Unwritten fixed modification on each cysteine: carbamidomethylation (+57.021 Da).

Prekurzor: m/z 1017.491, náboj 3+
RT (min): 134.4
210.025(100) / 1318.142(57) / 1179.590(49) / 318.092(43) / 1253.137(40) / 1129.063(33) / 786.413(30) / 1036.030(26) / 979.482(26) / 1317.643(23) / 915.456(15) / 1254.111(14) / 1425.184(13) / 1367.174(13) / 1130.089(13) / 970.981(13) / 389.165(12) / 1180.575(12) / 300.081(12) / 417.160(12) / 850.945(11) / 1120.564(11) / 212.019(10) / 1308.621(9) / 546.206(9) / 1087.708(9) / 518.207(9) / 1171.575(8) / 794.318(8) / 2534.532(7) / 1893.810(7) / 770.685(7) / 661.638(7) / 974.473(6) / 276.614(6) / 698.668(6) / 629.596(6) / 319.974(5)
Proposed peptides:
* N[Deamidated]SDVEFTWLQEEPKNMGPWAYVRPR (likely)
Fragment assignments: b3-H2O = 300.08, b3 = 318.09, a4 = 389.17, b4 = 417.16, a5 = 518.21, b5 = 546.21, y13 2+ = 786.41, b7 = 794.32, y14 2+ = 850.95, y15 2+ = 915.46, y16-NH3 2+ = 970.98, y16 2+ = 979.48, y17 2+ = 1036.03, y18-NH3 2+ = 1120.56, y18 2+ = 1129.06, y19 2+ = 1179.59, y20 2+ = 1253.14, y21-H2O 2+ = 1308.62, y21 2+ = 1317.64, y21 2+ isotope = 1318.14, y22 2+ = 1367.17

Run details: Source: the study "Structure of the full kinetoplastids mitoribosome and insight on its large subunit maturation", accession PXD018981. The study's record names Leishmania tarentolae and Trypanosoma cruzi cruzi. Peptides were produced with trypsin as the protease. Instrument for these spectra: Q Exactive.